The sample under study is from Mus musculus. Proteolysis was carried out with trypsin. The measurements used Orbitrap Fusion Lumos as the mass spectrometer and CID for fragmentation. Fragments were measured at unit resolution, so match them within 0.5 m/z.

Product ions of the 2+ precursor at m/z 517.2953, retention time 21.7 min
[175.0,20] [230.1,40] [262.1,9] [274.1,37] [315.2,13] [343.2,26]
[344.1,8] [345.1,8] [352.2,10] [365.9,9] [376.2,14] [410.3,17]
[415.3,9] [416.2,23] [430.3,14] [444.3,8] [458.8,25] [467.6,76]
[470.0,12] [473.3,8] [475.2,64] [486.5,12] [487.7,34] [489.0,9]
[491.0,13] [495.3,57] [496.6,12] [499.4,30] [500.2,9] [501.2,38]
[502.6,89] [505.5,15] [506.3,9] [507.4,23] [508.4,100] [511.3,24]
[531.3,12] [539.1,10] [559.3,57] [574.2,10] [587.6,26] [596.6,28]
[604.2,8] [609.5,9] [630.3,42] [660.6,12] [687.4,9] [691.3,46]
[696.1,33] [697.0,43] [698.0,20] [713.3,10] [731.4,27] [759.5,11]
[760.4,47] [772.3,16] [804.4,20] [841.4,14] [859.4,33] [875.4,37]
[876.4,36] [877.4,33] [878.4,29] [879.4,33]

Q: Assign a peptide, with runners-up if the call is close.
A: [+229.1629]-LSEATQR [secure, 99%]

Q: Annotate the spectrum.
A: 175.0 = y1 | 315.2 = a1 | 343.2 = b1 | 430.3 = b2 | 475.2 = y4 | 508.4 = prec-H2O 2+ | 531.3 = a3 | 559.3 = b3 | 604.2 = y5 | 630.3 = b4 | 691.3 = y6 | 713.3 = b5-H2O | 731.4 = b5 | 841.4 = b6-H2O | 859.4 = b6

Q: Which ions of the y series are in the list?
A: y1, y4, y5 and y6.

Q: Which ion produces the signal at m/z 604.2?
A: Assignment for m/z 604.2: y5, i.e. the last 5 residues (EATQR), charge 1+.

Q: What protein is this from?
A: Uveal autoantigen with coiled-coil domains and ankyrin repeats (Uaca, Q8CGB3), residues 770 to 776.